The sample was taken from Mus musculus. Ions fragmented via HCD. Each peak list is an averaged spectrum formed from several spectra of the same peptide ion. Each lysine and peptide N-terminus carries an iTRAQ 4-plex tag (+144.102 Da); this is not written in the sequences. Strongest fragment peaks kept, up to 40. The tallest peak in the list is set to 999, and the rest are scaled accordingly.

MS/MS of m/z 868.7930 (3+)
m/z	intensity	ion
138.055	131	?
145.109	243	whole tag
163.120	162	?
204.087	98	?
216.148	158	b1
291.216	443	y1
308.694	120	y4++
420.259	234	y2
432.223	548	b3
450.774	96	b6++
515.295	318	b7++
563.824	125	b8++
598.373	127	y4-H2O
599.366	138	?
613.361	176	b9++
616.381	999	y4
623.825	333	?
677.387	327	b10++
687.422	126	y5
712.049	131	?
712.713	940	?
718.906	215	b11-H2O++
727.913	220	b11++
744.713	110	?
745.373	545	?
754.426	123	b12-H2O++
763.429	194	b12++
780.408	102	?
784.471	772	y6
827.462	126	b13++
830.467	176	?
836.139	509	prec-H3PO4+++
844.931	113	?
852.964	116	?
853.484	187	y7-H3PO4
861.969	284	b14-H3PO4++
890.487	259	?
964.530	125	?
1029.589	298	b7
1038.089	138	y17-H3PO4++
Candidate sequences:
* ASEPVKEPVQTAQS(+79.97)PAPVEK | high, 99%
Modified residues: phosphorylation on S14 | Cleavages seen: 15 of 19 | Protein: SR-related and CTD-associated factor 8 (Scaf8, Q6DID3) | Protein positions: 604-623 | Species: Mus musculus